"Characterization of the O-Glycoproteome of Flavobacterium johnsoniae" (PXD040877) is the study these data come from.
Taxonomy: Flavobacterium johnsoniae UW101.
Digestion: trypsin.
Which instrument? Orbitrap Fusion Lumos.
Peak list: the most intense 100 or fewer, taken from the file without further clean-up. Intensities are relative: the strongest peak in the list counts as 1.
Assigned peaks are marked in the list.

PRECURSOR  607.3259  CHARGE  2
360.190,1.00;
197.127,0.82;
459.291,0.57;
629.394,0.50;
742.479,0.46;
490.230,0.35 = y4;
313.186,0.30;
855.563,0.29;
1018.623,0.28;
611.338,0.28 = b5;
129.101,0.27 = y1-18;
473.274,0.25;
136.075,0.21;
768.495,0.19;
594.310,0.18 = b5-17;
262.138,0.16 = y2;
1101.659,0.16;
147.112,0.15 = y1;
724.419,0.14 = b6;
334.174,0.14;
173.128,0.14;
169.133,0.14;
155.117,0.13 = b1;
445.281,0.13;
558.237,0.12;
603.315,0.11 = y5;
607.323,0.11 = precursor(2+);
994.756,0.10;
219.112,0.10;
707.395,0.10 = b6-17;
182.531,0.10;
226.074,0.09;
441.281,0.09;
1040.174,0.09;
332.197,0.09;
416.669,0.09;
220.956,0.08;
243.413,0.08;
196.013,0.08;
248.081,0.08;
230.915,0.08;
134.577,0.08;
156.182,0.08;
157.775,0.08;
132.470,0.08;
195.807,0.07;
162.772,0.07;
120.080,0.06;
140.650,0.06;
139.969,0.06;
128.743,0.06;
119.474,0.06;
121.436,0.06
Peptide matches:
#1 [Delta:H(2)C(2)]-KLDLDIPMDK, favoured
Precursor neutral mass: 1212.637 Da